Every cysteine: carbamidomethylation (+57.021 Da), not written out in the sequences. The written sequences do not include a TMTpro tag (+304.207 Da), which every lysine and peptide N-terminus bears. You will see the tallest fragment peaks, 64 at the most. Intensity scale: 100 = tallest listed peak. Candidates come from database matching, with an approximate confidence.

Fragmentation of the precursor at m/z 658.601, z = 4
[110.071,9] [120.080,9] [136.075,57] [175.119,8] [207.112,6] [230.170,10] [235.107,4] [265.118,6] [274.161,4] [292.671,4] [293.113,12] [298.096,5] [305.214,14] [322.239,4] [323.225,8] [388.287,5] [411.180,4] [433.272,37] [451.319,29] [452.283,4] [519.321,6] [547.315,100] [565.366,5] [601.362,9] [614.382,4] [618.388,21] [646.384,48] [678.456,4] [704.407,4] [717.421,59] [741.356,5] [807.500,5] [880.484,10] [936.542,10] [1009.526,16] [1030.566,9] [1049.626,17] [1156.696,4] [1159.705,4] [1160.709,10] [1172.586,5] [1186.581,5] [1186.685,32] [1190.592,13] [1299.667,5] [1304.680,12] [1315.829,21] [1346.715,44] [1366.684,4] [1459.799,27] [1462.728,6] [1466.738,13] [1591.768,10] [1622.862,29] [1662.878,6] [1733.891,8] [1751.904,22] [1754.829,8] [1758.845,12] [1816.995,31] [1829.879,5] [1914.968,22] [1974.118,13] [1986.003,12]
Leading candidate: QNVAYEYLCHLEEAKR
Est. probability: 99%
Modifications: only the fixed ones
Molecular formula: C104[13C]14H185N27[15N]4O34S
Monoisotopic mass: 2630.3772 Da
Explained intensity: 69%
Bonds covered: 14 of 15
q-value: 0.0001
Measured neutral mass: 2630.375 Da
Residues whose order the peaks leave open: A14-K15
Annotated peaks: {"175.119": "y1", "678.456": "y3", "807.500": "y4", "936.542": "y5", "1049.626": "y6", "1186.685": "y7", "1346.715": "y8", "1459.799": "y9", "1622.862": "y10", "1751.904": "y11", "1914.968": "y12", "1986.003": "y13", "433.272": "b1", "547.315": "b2", "646.384": "b3", "717.421": "b4", "880.484": "b5", "1009.526": "b6", "1172.586": "b7", "1733.891": "y11-H2O", "519.321": "a2", "618.388": "a3", "207.112": "int AY-CO", "235.107": "int AY", "265.118": "int YE-CO", "293.113": "int YE", "298.096": "int CH", "411.180": "int LCH", "110.071": "imm H", "136.075": "imm Y", "305.214": "tag ion"}

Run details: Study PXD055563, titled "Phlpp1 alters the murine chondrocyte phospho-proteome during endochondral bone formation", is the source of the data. Sample species: Mus musculus. Sample conditions: material: chondrocytes; extract: total protein (unenriched); fraction: 07. For digestion, trypsin was used. The instrument used was Orbitrap Fusion Lumos.